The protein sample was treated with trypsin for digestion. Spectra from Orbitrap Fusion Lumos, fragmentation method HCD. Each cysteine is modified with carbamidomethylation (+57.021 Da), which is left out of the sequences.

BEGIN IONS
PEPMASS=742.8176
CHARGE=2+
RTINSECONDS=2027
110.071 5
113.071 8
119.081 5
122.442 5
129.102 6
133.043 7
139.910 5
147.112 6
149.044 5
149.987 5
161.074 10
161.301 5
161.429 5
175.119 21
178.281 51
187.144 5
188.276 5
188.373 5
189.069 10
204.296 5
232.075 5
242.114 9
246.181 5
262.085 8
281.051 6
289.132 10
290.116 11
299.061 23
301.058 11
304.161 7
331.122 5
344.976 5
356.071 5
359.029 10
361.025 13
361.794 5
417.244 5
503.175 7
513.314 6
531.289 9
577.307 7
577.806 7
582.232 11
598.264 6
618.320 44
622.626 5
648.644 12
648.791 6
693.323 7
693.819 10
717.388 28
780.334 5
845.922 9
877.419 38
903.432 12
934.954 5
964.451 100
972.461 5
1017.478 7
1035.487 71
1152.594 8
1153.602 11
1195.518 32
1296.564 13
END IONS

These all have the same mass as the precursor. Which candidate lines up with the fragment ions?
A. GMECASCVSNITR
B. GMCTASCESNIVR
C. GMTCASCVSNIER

(C)
Matched b and y ion counts: 4 for A, 8 for B and 15 for C.

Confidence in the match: 0.99
Peak identities:
964.451 → y8
1035.487 → y9
618.320 → y5
877.419 → y7
1195.518 → y10
717.388 → y6
175.119 → y1
1296.564 → y11
290.116 → b3
189.069 → b2
161.074 → a2
531.289 → y4
262.085 → internal-TC
503.175 → b5-18
1017.478 → y9-18
133.043 → imm. C(cam)
304.161 → y2
648.791 → y11^2
598.264 → y10^2
232.075 → internal-CA
417.244 → y3